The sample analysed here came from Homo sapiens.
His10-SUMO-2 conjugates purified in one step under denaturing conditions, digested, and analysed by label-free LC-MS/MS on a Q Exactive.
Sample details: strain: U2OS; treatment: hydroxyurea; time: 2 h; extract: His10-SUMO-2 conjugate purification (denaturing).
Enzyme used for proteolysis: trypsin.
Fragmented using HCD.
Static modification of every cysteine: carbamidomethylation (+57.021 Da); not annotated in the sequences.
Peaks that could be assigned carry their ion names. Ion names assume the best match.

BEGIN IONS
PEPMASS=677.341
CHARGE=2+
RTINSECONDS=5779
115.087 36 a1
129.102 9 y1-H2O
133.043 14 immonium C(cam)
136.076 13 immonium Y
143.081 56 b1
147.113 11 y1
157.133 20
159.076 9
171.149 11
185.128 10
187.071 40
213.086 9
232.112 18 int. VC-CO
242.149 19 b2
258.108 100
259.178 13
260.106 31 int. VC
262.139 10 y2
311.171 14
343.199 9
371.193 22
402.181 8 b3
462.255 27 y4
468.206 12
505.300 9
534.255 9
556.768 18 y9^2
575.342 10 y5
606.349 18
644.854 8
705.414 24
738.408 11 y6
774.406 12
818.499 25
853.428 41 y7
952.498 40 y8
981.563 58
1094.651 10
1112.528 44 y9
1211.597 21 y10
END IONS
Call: [Carbamyl]-VVCVDYISLDK
Chance of being right: 99%
Other possibilities: none found
Monoisotopic mass: 1352.6646 Da; Share of listed intensity explained: 50%; Organism: Homo sapiens; Neutral mass: 1352.667 Da; Residues whose order the peaks leave open: S8-L9